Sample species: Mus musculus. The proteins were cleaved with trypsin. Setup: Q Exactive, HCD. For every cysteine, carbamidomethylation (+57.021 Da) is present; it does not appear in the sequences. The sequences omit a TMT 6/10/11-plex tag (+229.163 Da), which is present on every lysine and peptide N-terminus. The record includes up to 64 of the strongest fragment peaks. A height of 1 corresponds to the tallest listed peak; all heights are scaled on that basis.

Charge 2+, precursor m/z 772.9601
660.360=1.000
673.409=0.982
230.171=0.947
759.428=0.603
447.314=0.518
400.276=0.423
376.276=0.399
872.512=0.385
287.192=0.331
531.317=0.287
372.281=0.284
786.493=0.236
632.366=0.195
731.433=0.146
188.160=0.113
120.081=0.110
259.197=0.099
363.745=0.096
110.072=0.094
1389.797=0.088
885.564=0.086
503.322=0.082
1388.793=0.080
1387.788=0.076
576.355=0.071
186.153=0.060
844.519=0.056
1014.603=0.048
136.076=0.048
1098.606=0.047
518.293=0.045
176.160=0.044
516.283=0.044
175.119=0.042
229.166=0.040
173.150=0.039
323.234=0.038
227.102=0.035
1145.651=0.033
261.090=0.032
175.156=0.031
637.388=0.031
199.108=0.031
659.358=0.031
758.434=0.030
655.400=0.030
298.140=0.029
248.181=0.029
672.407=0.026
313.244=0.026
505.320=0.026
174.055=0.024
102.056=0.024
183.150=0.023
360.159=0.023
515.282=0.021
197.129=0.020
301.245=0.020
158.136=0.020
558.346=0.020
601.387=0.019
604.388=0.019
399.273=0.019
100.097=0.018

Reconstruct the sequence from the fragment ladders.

The precursor has m/z 772.9601 and charge 2+, which gives a neutral mass of 1543.906 Da.

y series, read from the C-terminus, starting from water plus a proton (19.018):
y1 376.276: +357.258 = K(+229.16)
y2 447.314: +71.038 = A
y3 576.355: +129.041 = E
y4 673.409: +97.054 = P
y5 786.493: +113.084 = L/I
y6 885.564: +99.071 = V
y7 1014.603: +129.039 = E
y8 1145.651: +131.048 = M
MH+ minus the last y ion: 399.26 = tentatively A + V, or G + L/I, after taking off the terminal +229.16, order unknown

b ions read from the N-terminal end; the starting point is a proton (1.007):
b1 287.192: +286.185 = G with the terminal +229.16
b2 400.276: +113.084 = L/I
b3 531.317: +131.041 = M
b4 660.360: +129.043 = E
b5 759.428: +99.068 = V
b6 872.512: +113.084 = L/I
b8 1098.606: +226.094 = tentatively E + P, order unknown
From the final b ion to the whole peptide (MH+ minus water): 428.30 = tentatively A + K(+229.16), order unknown

The matched peptide reads GLMEVLPEAK and has a calculated mass of 1543.905 Da. The ladders do not distinguish L from I.

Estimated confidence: 99%
Fragment assignments: 102.056 [E immonium]; 199.108 [internal-PE-CO]; 227.102 [internal-PE]; 230.171 [tag ion]; 259.197 [a1]; 261.090 [internal-ME]; 287.192 [b1]; 298.140 [internal-PEA]; 360.159 [internal-MEV]; 372.281 [a2]; 376.276 [y1]; 400.276 [b2]; 447.314 [y2]; 503.322 [a3]; 531.317 [b3]; 558.346 [y3-H2O]; 576.355 [y3]; 632.366 [a4]; 655.400 [y4-H2O]; 660.360 [b4]; 673.409 [y4]; 731.433 [a5]; 759.428 [b5]; 786.493 [y5]; 844.519 [a6]; 872.512 [b6]; 885.564 [y6]; 1014.603 [y7]; 1098.606 [b8]; 1145.651 [y8]